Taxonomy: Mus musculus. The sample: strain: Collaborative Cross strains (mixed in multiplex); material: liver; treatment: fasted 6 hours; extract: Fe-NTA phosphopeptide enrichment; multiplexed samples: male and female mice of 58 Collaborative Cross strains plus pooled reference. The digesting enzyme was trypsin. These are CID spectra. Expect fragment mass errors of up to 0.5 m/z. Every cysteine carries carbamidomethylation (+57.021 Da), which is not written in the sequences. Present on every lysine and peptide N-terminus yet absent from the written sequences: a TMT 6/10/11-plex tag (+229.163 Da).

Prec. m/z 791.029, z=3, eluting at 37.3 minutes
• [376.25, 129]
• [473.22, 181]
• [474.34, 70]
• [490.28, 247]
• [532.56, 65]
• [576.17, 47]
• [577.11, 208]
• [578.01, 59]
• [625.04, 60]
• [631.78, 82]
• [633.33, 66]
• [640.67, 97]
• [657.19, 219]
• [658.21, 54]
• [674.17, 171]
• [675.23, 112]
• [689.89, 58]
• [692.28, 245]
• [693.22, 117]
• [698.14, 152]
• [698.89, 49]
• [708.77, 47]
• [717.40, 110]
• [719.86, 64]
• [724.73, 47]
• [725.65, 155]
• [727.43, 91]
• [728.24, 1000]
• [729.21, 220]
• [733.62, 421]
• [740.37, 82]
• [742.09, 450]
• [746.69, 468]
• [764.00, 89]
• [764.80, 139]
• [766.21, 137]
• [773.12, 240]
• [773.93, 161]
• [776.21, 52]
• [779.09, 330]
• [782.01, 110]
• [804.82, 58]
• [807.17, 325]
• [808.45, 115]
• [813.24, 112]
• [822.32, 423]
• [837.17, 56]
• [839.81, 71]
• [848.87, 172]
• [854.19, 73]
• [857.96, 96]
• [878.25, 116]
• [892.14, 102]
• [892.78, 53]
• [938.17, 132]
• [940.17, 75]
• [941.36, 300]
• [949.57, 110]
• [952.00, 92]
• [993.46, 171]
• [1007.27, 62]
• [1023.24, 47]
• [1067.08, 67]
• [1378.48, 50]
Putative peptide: PNSEAPLS[Phospho]GSEDADDSNK - medium; or PNSEAPLSGS[Phospho]EDADDSNK - very low
Source protein: Eukaryotic translation initiation factor 5B (Eif5b, Q05D44)
Protein positions: 130-147
Annotated peaks, assuming the first: 376.25 -> y1, 473.22 -> y2-NH3, 474.34 -> y2-NH3 isotope, 490.28 -> y2, 532.56 -> b9-H3PO4++, 576.17 -> b10-H3PO4++, 577.11 -> y3, 578.01 -> y3 isotope, 640.67 -> b11-H3PO4++, 657.19 -> b4, 658.21 -> b4 isotope, 674.17 -> y4-H2O, 689.89 -> b11++, 692.28 -> y4, 693.22 -> y4 isotope, 698.14 -> b12-H3PO4++, 717.40 -> y11++, 724.73 -> y12-H3PO4++, 728.24 -> b5, 729.21 -> b5 isotope, 733.62 -> b13-H3PO4++, 764.80 -> y12-H2O++, 807.17 -> y5, 813.24 -> y13-H2O++, 822.32 -> y13++, 848.87 -> b15-H3PO4++ or y14-H2O++, 857.96 -> y14++, 878.25 -> y6, 892.14 -> b16-H3PO4++, 941.36 -> b16++, 949.57 -> b17-H3PO4++, 993.46 -> y7, 1007.27 -> b8-H3PO4, 1378.48 -> b11